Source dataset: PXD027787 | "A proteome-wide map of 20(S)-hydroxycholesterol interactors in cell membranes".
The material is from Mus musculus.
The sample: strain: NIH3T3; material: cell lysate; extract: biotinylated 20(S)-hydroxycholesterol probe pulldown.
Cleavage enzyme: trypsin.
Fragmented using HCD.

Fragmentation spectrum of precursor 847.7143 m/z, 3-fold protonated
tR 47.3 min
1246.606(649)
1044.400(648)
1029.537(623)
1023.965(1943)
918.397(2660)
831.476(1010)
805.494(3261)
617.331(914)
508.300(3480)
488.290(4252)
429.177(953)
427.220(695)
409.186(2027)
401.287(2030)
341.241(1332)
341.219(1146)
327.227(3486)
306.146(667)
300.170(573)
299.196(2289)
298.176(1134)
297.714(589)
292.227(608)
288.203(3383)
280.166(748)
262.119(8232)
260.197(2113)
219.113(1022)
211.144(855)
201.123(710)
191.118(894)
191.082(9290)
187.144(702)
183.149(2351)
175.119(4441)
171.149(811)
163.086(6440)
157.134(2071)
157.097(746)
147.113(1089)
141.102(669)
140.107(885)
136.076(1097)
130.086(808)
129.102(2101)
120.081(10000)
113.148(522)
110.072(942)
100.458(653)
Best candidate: (+43.01)-FAFSPLSEEDEEDEQKEPMLK (prob. 0.40); another sequence or form (prob. 0.60)
Observed mass: 2540.121 Da
Interpreted peaks:
120.081 → immonium F
191.082 → b1
262.119 → b2
163.086 → a1
488.290 → y4
918.397 → y15^2+
183.149 → PL-28 internal
260.197 → y2
129.102 → y1-18
409.186 → b3
298.176 → SPL internal
147.113 → y1
219.113 → AF internal
617.331 → y5
191.118 → AF-28 internal
211.144 → PL internal
130.086 → y1-17
280.166 → SPL-18 internal
201.123 → LS internal
427.220 → PLSE internal
306.146 → AFS internal
1246.606 → y10